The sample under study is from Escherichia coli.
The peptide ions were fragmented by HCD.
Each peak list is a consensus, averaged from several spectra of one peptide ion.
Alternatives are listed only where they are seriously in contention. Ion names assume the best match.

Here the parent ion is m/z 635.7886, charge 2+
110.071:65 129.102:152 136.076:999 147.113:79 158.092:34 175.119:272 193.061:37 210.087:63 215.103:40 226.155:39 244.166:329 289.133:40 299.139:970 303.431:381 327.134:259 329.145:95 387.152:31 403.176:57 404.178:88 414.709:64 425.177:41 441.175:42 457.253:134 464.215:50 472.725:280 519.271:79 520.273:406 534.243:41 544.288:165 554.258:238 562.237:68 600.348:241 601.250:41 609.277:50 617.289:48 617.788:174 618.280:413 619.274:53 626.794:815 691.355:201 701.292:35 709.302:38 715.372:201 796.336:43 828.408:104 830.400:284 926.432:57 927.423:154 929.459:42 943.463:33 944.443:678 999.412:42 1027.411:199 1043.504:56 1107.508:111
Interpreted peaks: y1-H2O = 129.102; imm(Y) = 136.076; y1 = 147.113; y2-H2O = 226.155; y2 = 244.166; a2 = 299.139; b2 = 327.134; b3 = 441.175; y8-NH3^2 = 464.215; y8^2 = 472.725; y9^2 = 554.258; y5 = 600.348; y6 = 715.372; y7 = 830.400; y8-H2O = 926.432; y8-NH3 = 927.423; y8 = 944.443; a8 = 999.412; b8 = 1027.411; y9 = 1107.508
Possible sequences:
1) YYNN(deam)DAREPK (high, 99%)
Calculated mass: 1269.5626 Da | Cleavages seen: 7 of 9 | Residues whose order the peaks leave open: A6-E8